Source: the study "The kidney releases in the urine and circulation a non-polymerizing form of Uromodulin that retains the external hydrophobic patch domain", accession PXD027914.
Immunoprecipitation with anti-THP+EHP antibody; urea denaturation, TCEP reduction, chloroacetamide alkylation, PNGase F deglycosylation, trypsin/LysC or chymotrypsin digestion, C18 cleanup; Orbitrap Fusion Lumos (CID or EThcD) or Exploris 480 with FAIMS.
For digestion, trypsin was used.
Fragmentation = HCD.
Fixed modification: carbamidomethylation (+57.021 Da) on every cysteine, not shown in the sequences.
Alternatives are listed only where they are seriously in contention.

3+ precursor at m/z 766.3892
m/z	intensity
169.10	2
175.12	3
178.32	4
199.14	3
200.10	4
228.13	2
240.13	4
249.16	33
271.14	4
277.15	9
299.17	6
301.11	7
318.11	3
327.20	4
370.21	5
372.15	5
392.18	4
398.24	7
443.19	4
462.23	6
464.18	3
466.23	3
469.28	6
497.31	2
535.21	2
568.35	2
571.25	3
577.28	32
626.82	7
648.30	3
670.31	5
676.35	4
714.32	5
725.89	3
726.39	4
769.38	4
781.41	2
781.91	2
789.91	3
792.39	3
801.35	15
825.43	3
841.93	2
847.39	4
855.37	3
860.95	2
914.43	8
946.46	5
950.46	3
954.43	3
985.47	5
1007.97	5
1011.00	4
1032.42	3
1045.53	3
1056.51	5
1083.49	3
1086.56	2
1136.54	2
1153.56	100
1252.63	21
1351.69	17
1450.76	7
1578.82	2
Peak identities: y1 +R at 175.12; y4 +ASE at 462.23; y6 +HD at 714.32; y7 +S at 801.35; y8 +I at 914.43; y9 +A at 985.47; y10 +A at 1056.51; y11 +P at 1153.56; y11^2 at 577.28; y12 +V at 1252.63; y12^2 at 626.82; y13 +V at 1351.69; y13^2 at 676.35; y14 +V at 1450.76; y14^2 at 725.89; y15 +Q at 1578.82; y15^2 at 789.91; y16^2 +A at 825.43; y20^2 at 1011.00; b2 +YI at 277.15; b3 +D at 392.18; b6 +GQA at 648.30; b8 +AQ at 847.39; b9 +V at 946.46; b10 +V at 1045.53; b17^2 at 860.95; y11-17 at 1136.54; y15-17^2 at 781.41; a2 at 249.16; PA internal at 169.10; VV internal at 199.14; QA internal at 200.10; QV internal at 228.13; PAA internal at 240.13; QAA internal at 271.14; AQV internal at 299.17; DGQ internal at 301.11; QVV internal at 327.20; AAQV internal at 370.21; DGQA internal at 372.15; AQVV internal at 398.24; y14^2 M+1 at 726.39; y15-17^2 M+1 at 781.91
Sequence: YIDGQAAQVVVPAAISHDASER [high]
Modifications: none; Formula: C99H157N29O34; Calculated monoisotopic mass: 2296.1448 Da; Error: +0.4 ppm; Matched intensity: 85%; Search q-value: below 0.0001; Neutral mass: 2296.146 Da